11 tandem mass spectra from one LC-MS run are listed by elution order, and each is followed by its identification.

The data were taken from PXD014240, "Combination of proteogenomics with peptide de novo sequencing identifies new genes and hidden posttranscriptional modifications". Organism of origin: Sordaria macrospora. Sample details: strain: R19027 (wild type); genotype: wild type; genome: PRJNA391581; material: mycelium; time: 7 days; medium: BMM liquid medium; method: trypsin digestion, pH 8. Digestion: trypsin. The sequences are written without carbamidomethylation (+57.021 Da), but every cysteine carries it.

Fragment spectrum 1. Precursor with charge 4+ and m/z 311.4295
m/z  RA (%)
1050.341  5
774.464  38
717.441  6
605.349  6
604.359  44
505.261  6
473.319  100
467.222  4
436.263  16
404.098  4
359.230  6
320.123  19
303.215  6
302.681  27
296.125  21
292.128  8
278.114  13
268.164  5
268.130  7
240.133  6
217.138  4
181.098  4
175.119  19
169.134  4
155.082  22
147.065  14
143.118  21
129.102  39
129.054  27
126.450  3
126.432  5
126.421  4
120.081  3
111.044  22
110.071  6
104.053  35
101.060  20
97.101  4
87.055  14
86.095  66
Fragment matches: 175.119 y1 +R, 303.215 y2 +K, 473.319 y4 +GL, 604.359 y5 +M, 302.681 y5²⁺, 717.441 y6 +L, 359.230 y6²⁺, 774.464 y7 +G, 436.263 y8²⁺ +P, 87.055 a1, 155.082 PG internal, 268.164 PGL internal, 86.095 imm L/I, 104.053 imm M
Best hit: NEKPGLMGLKR
Chance of being right: 99%

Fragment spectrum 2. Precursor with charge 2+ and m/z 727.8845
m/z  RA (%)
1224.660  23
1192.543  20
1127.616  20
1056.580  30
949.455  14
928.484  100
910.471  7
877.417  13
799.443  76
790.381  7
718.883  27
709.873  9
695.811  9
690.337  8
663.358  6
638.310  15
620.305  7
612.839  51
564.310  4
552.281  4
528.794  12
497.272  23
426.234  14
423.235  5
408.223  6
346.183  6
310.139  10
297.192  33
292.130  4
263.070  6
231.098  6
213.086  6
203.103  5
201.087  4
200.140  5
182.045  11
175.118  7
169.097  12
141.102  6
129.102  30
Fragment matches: 175.118 y1 +R, 346.183 y3 +GN, 799.443 y8, 928.484 y9 +E, 1056.580 y10 +K, 528.794 y10²⁺, 1127.616 y11 +A, 564.310 y11²⁺, 1224.660 y12 +P, 612.839 y12²⁺, 663.358 y13²⁺ +T, 231.098 b2 +ET, 910.471 y9-H2O, 213.086 b2-H2O, 310.139 b3-H2O, 638.310 b6-H2O, 203.103 a2, 718.883 prec-H2O²⁺, 141.102 PA-CO internal, 169.097 PA internal, 200.140 AK internal, 201.087 EA internal, 297.192 PAK internal, 426.234 PAKE internal, 497.272 PAKEA internal
Best hit: ETPAKEAPATLGNR
Chance of being right: 99%
Further peaks fit a co-eluting peptide: DM[Oxidation]GGEASTHEFTR/2 at m/z 727.30, with 263.070 b2, 423.235 y3, 552.281 y4, 790.381 y6, 877.417 y7

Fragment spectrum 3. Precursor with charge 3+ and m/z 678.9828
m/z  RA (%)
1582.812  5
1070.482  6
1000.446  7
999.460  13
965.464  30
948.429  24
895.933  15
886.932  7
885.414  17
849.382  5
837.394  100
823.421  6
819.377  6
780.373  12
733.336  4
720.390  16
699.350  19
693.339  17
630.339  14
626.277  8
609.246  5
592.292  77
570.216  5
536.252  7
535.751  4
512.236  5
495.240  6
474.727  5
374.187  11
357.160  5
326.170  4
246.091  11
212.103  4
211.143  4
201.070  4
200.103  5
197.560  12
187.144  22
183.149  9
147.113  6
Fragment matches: 147.113 y1 +K, 495.240 y5, 592.292 y6 +P, 693.339 y7 +T, 780.373 y8 +S, 837.394 y9 +G, 965.464 y10 +Q, 374.187 b3 +KMN, 699.350 b6 +PID, 885.414 b8 +GE, 999.460 b9 +N, 1070.482 b10 +A, 535.751 b10²⁺, 819.377 y9-H2O, 948.429 y10-NH3, 357.160 b3-NH3, 849.382 b17-NH3²⁺, 183.149 PI-CO internal, 200.103 AQ internal, 211.143 PI internal, 212.103 NP internal, 246.091 MN internal, 326.170 PID internal, 512.236 PIDGE internal, 626.277 PIDGEN internal
Best hit: KMNPIDGENAQGSTPSSSSK
Chance of being right: 99%

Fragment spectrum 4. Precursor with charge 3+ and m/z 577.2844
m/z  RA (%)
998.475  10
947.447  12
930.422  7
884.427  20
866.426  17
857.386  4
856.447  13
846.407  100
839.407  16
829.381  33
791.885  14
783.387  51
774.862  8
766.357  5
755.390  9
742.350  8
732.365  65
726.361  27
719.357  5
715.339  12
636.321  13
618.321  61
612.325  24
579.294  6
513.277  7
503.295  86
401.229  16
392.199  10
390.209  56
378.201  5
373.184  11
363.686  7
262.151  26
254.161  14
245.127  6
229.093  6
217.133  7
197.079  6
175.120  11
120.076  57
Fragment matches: 175.120 y1 +R, 262.151 y2 +S, 390.209 y3 +Q, 503.295 y4 +L, 618.321 y5 +D, 732.365 y6 +N, 846.407 y7 +N, 947.447 y8 +T, 791.885 y14²⁺, 245.127 b2 +FP, 401.229 b3 +R, 612.325 b5 +PN, 726.361 b6 +N, 363.686 b6²⁺, 783.387 b7 +G, 392.199 b7²⁺, 884.427 b8 +T, 998.475 b9 +N, 373.184 y3-NH3, 715.339 y6-NH3, 829.381 y7-NH3, 930.422 y8-NH3, 766.357 b7-NH3, 866.426 b8-H2O, 217.133 a2, 755.390 a7, 856.447 a8, 229.093 NN internal, 254.161 PR internal, 636.321 PRPNNG internal
Best hit: FPRPNNGTNNDLQSR
Chance of being right: 99%

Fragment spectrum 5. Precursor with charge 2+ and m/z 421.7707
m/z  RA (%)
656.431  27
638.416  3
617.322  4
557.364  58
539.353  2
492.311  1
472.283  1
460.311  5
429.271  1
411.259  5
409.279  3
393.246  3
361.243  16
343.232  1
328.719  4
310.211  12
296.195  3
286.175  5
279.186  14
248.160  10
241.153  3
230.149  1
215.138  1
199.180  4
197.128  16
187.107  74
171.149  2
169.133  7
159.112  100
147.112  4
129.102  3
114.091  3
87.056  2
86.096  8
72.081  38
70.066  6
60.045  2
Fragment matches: 147.112 y1 +K, 248.160 y2 +T, 361.243 y3 +L, 460.311 y4 +V, 557.364 y5 +P, 279.186 y5²⁺, 656.431 y6 +V, 328.719 y6²⁺, 187.107 b2 +SV, 286.175 b3 +V, 129.102 y1-H2O, 230.149 y2-H2O, 343.232 y3-H2O, 539.353 y5-H2O, 638.416 y6-H2O, 60.045 a1, 159.112 a2, 169.133 VP-CO internal, 197.128 VP internal, 215.138 LT internal, 296.195 VVP internal, 310.211 PVL internal, 409.279 VPVL internal, 411.259 PVLT internal, 70.066 imm P, 72.081 imm V, 86.096 imm L/I
Best hit: SVVPVLTK
Chance of being right: 99%

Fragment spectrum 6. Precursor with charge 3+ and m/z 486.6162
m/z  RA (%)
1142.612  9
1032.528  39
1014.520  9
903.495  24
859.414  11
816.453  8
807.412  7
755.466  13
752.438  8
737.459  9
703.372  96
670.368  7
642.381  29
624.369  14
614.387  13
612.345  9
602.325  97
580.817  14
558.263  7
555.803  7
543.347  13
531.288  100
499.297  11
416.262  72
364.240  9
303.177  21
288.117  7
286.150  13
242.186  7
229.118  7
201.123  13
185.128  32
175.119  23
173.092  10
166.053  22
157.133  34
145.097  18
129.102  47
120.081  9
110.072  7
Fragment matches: 175.119 y1 +R, 303.177 y2 +Q, 416.262 y3 +I, 531.288 y4 +D, 602.325 y5 +A, 703.372 y6 +T, 816.453 y7 +I, 903.495 y8 +S, 1032.528 y9 +E, 580.817 y10²⁺ +K, 185.128 b2 +IA, 642.381 b6, 755.466 b7 +I, 286.150 y2-NH3, 1014.520 y9-H2O, 1142.612 y10-H2O, 624.369 b6-H2O, 737.459 b7-H2O, 157.133 a2, 614.387 a6, 145.097 TA-CO internal, 173.092 TA internal, 201.123 SI internal, 229.118 DI internal, 242.186 IK internal, 288.117 TAD internal
Best hit: IAIKESITADIQR
Chance of being right: 99%

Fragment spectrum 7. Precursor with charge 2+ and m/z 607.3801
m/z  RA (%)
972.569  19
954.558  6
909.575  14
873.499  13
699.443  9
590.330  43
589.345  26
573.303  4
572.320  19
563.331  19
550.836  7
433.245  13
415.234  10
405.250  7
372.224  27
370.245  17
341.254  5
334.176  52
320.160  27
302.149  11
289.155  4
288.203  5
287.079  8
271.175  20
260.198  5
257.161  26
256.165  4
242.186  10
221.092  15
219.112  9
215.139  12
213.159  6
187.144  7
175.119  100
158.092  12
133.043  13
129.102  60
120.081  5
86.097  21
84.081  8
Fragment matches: 260.198 y2 +KL, 873.499 y9, 972.569 y10 +V, 550.836 y11²⁺ +K, 242.186 b2 +LK, 341.254 b3 +V, 954.558 b10, 84.081 imm K-NH3, 86.097 imm L/I
Best hit: LKVGTLAEAAKL
Chance of being right: 90%

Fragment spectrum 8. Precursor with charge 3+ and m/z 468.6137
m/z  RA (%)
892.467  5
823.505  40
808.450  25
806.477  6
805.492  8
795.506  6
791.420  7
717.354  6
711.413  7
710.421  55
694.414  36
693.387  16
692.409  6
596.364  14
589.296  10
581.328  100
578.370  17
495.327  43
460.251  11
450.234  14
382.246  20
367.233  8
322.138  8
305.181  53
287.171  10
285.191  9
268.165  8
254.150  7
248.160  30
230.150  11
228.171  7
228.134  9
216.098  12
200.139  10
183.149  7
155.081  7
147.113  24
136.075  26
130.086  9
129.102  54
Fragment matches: 147.113 y1 +K, 248.160 y2 +T, 305.181 y3 +G, 581.328 y5 +IY, 694.414 y6 +L, 808.450 y7 +N, 228.171 b2 +KV, 285.191 b3 +G, 382.246 b4 +P, 495.327 b5 +L, 710.421 b7 +TN, 823.505 b8 +L, 129.102 y1-H2O, 130.086 y1-NH3, 230.150 y2-H2O, 287.171 y3-H2O, 450.234 y4-H2O, 791.420 y7-NH3, 892.467 y8-NH3, 268.165 b3-NH3, 578.370 b6-H2O, 692.409 b7-H2O, 693.387 b7-NH3, 805.492 b8-H2O, 806.477 b8-NH3, 795.506 a8, 155.081 GP internal, 200.139 NL-CO internal, 216.098 TN internal, 228.134 NL internal, 254.150 VGP internal, 322.138 YGT internal, 367.233 VGPL internal, 136.075 imm Y
Best hit: KVGPLTNLIYGTK
Chance of being right: 99%

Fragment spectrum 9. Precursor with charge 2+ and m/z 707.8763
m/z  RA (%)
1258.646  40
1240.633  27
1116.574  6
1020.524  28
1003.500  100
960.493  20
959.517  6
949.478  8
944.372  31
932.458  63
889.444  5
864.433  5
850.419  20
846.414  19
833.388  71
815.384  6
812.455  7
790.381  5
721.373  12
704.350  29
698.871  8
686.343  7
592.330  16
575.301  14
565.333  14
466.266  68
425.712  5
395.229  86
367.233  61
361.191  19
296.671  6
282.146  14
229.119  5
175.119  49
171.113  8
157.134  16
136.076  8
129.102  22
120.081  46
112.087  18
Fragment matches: 175.119 y1 +R, 592.330 y4 +FNR, 721.373 y5 +E, 850.419 y6 +E, 425.712 y6²⁺, 949.478 y7 +V, 1020.524 y8 +A, 282.146 b3 +[Gln->pyro-Glu]-QVA, 395.229 b4 +I, 466.266 b5 +A, 565.333 b6 +V, 1240.633 b11, 575.301 y4-NH3, 704.350 y5-NH3, 833.388 y6-NH3, 932.458 y7-NH3, 1003.500 y8-NH3, 1116.574 y9-NH3, 367.233 a4, 698.871 prec-H2O²⁺, 171.113 VA internal, 229.119 VE internal, 112.087 imm R-NH3, 120.081 imm F
Best hit: [Gln->pyro-Glu]-QVAIAVEEFNRR
Chance of being right: 99%

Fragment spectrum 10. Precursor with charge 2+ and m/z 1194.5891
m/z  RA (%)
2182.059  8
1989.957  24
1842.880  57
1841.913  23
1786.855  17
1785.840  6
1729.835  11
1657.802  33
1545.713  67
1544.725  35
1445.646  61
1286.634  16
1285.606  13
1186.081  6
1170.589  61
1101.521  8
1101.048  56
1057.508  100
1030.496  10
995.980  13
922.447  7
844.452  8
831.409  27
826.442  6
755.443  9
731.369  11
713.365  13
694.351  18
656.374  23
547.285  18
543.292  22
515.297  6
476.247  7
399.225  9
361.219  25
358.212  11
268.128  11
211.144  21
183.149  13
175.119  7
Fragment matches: 175.119 y1 +R, 361.219 y3 +VS, 476.247 y4 +D, 547.285 y5 +A, 694.351 y6 +F, 831.409 y7 +H, 1057.508 y9 +PE, 1170.589 y10 +L, 1285.606 y11 +D, 1445.646 y12 +C, 1544.725 y13 +V, 1657.802 y14 +I, 1785.840 y16 +GA, 1842.880 y17 +G, 1989.957 y18 +F, 399.225 b4, 731.369 b8, 844.452 b9 +I, 1841.913 b17, 2182.059 y20-H2O, 268.128 b3-H2O, 713.365 b8-H2O, 826.442 b9-H2O, 1186.081 prec-NH3²⁺, 183.149 PL-CO internal, 211.144 PL internal, 358.212 PLF internal, 543.292 PLFGGA internal
Best hit: STPLFGGAIVCDLPEHFADVSR
Chance of being right: 99%

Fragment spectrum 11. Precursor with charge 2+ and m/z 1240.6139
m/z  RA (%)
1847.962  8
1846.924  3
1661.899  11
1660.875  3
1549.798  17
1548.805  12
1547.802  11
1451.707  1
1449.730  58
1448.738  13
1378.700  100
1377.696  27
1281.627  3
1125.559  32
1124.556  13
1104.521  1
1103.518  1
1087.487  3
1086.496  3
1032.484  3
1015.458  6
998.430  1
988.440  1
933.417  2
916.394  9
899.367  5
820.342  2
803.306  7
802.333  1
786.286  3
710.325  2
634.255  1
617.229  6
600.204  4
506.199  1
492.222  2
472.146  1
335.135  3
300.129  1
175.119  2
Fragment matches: 175.119 y1 +R, 492.222 y4 +MGE, 710.325 y6 +AF, 1124.556 y10, 1377.696 y13 +PGV, 1448.738 y14 +A, 1547.802 y15 +V, 1660.875 y16 +L, 335.135 b3 +NGY, 506.199 b5 +GN, 634.255 b6 +Q, 820.342 b7 +W, 933.417 b8 +L, 1032.484 b9 +V, 1103.518 b10 +A, 617.229 b6-NH3, 802.333 b7-H2O, 803.306 b7-NH3, 916.394 b8-NH3, 1015.458 b9-NH3, 1086.496 b10-NH3, 300.129 GNQ internal, 1104.521 b10 isotope, 1548.805 y15 isotope, 1549.798 y15 2nd isotope
Best hit: NGYGNQWLVAPGVPFGLAFMGER
Chance of being right: 99%